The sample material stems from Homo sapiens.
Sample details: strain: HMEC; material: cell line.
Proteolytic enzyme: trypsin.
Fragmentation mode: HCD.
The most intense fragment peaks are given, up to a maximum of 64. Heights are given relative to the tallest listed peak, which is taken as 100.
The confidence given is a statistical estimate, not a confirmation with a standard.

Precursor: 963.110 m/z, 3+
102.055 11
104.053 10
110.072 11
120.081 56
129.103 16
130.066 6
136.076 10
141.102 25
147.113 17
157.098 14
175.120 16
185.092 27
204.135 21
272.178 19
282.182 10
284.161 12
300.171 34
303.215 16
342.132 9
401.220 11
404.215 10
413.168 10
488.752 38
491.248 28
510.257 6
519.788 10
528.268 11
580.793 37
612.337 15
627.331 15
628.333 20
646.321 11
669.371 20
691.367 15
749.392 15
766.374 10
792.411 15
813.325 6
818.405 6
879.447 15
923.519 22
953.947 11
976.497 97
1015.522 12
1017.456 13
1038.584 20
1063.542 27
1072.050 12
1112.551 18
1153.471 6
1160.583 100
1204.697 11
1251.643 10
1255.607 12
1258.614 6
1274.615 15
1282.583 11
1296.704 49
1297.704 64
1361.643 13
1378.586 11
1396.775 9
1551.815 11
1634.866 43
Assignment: LWTSASDQQMTEFSNPSPSTSISAEGK selected as M+1
ID confidence: probable, 90%
Modifications: none
Formula: C122H188N32O47S
Calculated mass: 2885.3025 Da
Explained intensity: 54%
Observed mass: 2886.308 Da (M+1 peak)
Matched peaks: 147.113 y1, 204.135 y2, 404.215 y4, 491.248 y5, 691.367 y7, 792.411 y8, 879.447 y9, 976.497 y10, 488.752 y10²⁺, 1063.542 y11, 1160.583 y12, 580.793 y12²⁺, 1274.615 y13, 1361.643 y14, 300.171 b2, 401.220 b3, 646.321 b6, 1017.456 b9, 1378.586 b12, 129.103 y1-H2O, 272.178 a2, 157.098 int(PS-CO), 185.092 int(PS), 102.055 immonium E, 104.053 immonium M, 120.081 immonium F